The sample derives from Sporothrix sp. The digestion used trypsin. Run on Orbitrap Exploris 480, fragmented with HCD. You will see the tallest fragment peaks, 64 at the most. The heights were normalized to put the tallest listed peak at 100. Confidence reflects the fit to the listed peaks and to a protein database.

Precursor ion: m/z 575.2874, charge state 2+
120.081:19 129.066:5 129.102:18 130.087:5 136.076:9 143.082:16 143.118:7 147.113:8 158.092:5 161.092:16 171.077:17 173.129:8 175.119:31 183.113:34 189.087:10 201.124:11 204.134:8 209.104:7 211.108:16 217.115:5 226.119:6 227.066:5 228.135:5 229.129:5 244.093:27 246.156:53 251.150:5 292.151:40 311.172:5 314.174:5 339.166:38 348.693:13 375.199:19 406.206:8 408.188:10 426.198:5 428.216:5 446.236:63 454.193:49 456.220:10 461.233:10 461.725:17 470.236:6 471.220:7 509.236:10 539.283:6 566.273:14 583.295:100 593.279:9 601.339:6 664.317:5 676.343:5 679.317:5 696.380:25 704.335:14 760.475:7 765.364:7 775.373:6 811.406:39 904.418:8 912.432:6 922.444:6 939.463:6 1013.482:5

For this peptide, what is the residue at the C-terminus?
Arginine [R].

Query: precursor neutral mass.
Taking the proton mass 1.00728 off the m/z and then multiplying by 2 gives 1148.560 Da.

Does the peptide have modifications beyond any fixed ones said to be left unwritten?
Yes. What should be reported: cyclisation to pyroglutamate on the N-terminus.

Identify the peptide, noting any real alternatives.
(pyro)-QVQDIHAEAR
How sure: 0.99

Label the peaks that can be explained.
y1-NH3 = 158.09, y1 = 175.12, a2 = 183.11, int(HA) = 209.10, b2 = 211.11, int(VQ) = 228.14, y2-NH3 = 229.13, int(QD) = 244.09, y2 = 246.16, int(IH) = 251.15, y5^2 = 292.15, a3 = 311.17, b3 = 339.17, y6^2 = 348.69, y3 = 375.20, y7^2 = 406.21, a4 = 426.20, y4 = 446.24, b4 = 454.19, y8-H2O^2 = 461.23, y8-NH3^2 = 461.73, y8^2 = 470.24, y5 = 583.30, a6 = 676.34, y6 = 696.38, b6 = 704.34, b7 = 775.37, y7 = 811.41, b8 = 904.42, y8-NH3 = 922.44, y8 = 939.46